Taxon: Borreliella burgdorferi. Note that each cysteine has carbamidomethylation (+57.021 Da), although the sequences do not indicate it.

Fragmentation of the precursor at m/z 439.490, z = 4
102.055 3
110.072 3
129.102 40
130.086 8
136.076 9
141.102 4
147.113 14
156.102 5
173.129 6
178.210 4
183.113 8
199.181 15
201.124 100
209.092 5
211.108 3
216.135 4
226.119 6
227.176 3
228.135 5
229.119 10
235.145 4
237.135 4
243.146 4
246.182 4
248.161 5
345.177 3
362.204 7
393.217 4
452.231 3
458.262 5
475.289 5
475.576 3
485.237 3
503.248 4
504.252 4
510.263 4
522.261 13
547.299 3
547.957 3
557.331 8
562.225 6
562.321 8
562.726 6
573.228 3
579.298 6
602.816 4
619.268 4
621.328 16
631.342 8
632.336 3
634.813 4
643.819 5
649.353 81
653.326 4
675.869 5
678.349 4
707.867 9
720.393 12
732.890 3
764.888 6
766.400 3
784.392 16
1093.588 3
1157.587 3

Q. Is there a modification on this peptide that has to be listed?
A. Yes - oxidation on M13.

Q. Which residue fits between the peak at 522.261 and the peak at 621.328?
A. A residue mass of 99.068, that of valine (V), matches the observed gap of 99.067.

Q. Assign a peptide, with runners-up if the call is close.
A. ILNKETGSKYVEM(ox)VK
Match probability: 99%
Other candidates: none

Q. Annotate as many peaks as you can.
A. 102.055 imm E, 129.102 y(1)-H2O, 130.086 y(1)-NH3, 136.076 imm Y, 147.113 y(1), 199.181 a(2), 227.176 b(2), 246.182 y(2), 393.217 y(3), 458.262 y(4)-CH4SO, 504.252 y(4)-H2O, 510.263 y(13)^3, 522.261 y(4), 547.299 y(10)-CH4SO^2, 547.957 y(14)^3, 557.331 y(5)-CH4SO, 579.298 y(10)^2, 621.328 y(5), 634.813 y(11)-H2O^2, 643.819 y(11)^2, 675.869 y(12)-CH4SO^2, 707.867 y(12)^2, 720.393 y(6)-CH4SO, 732.890 y(13)-CH4SO^2, 764.888 y(13)^2, 784.392 y(6), 1093.588 y(10)-CH4SO, 1157.587 y(10)

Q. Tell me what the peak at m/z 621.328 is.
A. m/z 621.328 is due to y(5), that is, the last 5 residues (VEMVK), charge 1+.

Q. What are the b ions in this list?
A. b2.

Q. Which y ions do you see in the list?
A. y1, y2, y3, y4, y5, y6, y10, y11, y12, y13 and y14.